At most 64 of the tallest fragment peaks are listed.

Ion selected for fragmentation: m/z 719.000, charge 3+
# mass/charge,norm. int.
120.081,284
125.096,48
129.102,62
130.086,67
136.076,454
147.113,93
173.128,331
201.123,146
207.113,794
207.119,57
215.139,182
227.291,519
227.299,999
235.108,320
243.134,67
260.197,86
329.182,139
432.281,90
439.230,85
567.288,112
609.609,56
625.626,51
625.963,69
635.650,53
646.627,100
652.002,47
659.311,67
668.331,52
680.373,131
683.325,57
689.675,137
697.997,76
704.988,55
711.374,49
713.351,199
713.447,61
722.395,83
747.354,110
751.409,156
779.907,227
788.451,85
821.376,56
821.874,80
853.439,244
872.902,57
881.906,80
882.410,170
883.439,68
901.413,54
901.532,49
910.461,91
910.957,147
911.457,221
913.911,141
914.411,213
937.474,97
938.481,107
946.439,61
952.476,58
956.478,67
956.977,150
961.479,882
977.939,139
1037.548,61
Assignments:
120.081: immonium F
136.076: immonium Y
173.128: a2
201.123: b2
329.182: b3
439.230: y3
567.288: y4
609.609: y16 3+
680.373: y5
683.325: y12 2+
747.354: y14 2+
751.409: y6
881.906: y16-CH4SO 2+
913.911: y16 2+
914.411: y16 2+ 13C
977.939: y17 2+
Top hit: SLQWM(+15.99)AGGTFTGEALQYTR plus a sodium ion in place of a proton (+21.982 Da), site not determined, probability 35%; other, probability 65%

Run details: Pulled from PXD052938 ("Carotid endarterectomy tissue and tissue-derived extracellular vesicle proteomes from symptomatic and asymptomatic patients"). Organism of origin: Homo sapiens. The digesting enzyme was trypsin. The mass spectrometer used was Orbitrap Exploris 480, with HCD as the fragmentation method.